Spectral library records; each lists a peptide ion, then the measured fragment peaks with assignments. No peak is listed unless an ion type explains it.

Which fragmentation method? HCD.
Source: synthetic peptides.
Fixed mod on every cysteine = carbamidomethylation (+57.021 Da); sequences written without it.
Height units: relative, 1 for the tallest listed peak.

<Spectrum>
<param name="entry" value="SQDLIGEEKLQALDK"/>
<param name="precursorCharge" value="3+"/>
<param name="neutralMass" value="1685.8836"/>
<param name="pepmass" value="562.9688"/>
<mass>129.103 147.113 188.103 199.071 216.098 229.119 262.139 314.097 331.125 416.212 427.182 444.209 446.261 472.774 528.289 533.959 537.293 556.967 557.294 565.806 574.319 622.348 678.890 687.406 727.398 736.404 791.920 800.433 1130.605</mass>
<relInt>0.01 0.02 0.01 0.03 0.22 0.01 0.02 0.02 0.08 0.02 0.02 0.05 0.02 0.03 0.03 0.03 0.01 0.05 0.33 0.30 0.01 0.24 0.15 0.02 0.01 1.00 0.08 0.02 0.02</relInt>
<ann>"y1-H2O+" "y1+" "a2+" "b2-NH3+" "b2+" "internal-DL" "y2+" "b3-NH3+" "b3+" "a4+" "b4-NH3+" "b4+" "y4+" "y8++" "y9-H2O++" "y14+++" "y9++" "precursor-H2O+++" "b5+" "y10++" "y5+" "y11++" "y12++" "y6+" "y13-H2O++" "y13++" "y14-NH3++" "y14++" "y10+"</ann>
</Spectrum>
Estimated confidence: 99%

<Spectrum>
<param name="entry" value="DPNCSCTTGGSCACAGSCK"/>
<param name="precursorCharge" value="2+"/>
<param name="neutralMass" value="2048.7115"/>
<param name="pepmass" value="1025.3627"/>
<mass>133.043 185.091 212.104 213.087 248.070 275.081 307.144 309.119 310.104 327.130 372.132 394.176 433.188 451.198 459.163 487.160 522.234 556.186 574.189 682.265 716.215 734.221 753.303 835.276 913.327 918.302 967.858 1000.365 1057.381 1096.407 1114.406 1215.453 1316.502 1476.531 1563.553 1723.583</mass>
<relInt>0.12 0.23 0.20 0.14 0.08 0.15 0.32 0.12 0.07 0.25 0.20 0.20 0.10 0.55 0.20 0.25 0.56 0.08 0.17 0.51 0.08 0.07 0.28 0.07 0.31 0.08 0.08 0.25 0.33 0.09 1.00 0.65 0.41 0.31 0.31 0.10</relInt>
<ann>"immonium C(cam)" "a2+" "internal-PN" "b2+" "internal-CS" "internal-NC" "y2+" "b3-H2O+" "b3-NH3+" "b3+" "internal-PNC" "y3+" "y4-H2O+" "y4+" "a4+" "b4+" "y5+" "b5-H2O+" "b5+" "y6+" "b6-H2O+" "b6+" "y7+" "b7+" "y8+" "b8-H2O+" "y18++" "y9+" "y10+" "y11-H2O+" "y11+" "y12+" "y13+" "y14+" "y15+" "y16+"</ann>
</Spectrum>
Estimated confidence: 99%